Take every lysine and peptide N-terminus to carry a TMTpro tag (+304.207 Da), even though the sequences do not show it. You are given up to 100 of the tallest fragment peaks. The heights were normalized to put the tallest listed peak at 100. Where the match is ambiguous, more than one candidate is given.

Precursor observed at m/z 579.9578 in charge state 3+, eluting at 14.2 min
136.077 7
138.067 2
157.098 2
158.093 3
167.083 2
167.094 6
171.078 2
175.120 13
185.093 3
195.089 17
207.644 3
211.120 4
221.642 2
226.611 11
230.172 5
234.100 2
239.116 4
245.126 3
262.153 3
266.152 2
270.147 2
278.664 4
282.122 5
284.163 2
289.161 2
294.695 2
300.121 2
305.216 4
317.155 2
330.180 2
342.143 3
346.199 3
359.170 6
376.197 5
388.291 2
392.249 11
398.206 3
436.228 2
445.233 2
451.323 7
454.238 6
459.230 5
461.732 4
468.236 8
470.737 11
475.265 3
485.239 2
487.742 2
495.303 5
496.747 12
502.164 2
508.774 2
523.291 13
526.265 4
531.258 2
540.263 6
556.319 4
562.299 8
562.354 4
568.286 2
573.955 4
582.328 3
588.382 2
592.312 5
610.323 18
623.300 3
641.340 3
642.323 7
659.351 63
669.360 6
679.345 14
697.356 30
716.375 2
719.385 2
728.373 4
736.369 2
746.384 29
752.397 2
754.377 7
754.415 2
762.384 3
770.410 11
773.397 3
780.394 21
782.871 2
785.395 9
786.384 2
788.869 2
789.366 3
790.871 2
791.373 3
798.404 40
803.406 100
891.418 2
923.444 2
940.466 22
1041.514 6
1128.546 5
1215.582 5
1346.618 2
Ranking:
1. SMSSTHGSPSVNSR (0.99)
Chemical formula: C63[13C]7H117N21[15N]2O26S
Calculated mass: 1736.8436 Da
Precursor error: +4.6 ppm
Share of listed intensity explained: 82%
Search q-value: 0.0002
Source protein: Centrosomal protein of 170 kDa (Cep170, Q6A065)
Observed mass: 1736.852 Da
Peak identities:
175.12  y1 +R
262.15  y2 +S
376.20  y3 +N
475.27  y4 +V
562.30  y5 +S
659.35  y6 +P
330.18  y6 2+
746.38  y7 +S
803.41  y8 +G
940.47  y9 +H
470.74  y9 2+
1041.51  y10 +T
1128.55  y11 +S
1215.58  y12 +S
1346.62  y13 +M
392.25  b1 +S
523.29  b2 +M
610.32  b3 +S
697.36  b4 +S
798.40  b5 +T
468.24  b6 2+ +H
496.75  b7 2+ +G
540.26  b8 2+ +S
158.09  y1-NH3
245.13  y2-NH3
359.17  y3-NH3
641.34  y6-H2O
642.32  y6-NH3
728.37  y7-H2O
785.40  y8-H2O
786.38  y8-NH3
923.44  y9-NH3
461.73  y9-H2O 2+
592.31  b3-H2O
679.35  b4-H2O
780.39  b5-H2O
459.23  b6-H2O 2+
487.74  b7-H2O 2+
531.26  b8-H2O 2+
623.30  b10-H2O 2+
582.33  a3
669.36  a4
770.41  a5
573.96  precursor-H2O 3+
157.10  int SP-CO
167.08  int SP-H2O
167.09  int HG-CO
185.09  int SP
195.09  int HG
211.12  int TH-CO
239.12  int TH
266.15  int PSV-H2O
282.12  int HGS
284.16  int PSV
398.21  int PSVN
485.24  int PSVNS
305.22  tag ion

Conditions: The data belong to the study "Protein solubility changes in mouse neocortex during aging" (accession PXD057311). The sample under study is from Mus musculus. Sample conditions: run type: fraction series; material: neocortex; fraction: basic pH fraction 54. The enzyme used for digestion was trypsin. Instrument: Orbitrap Exploris 480 (fragmentation by HCD).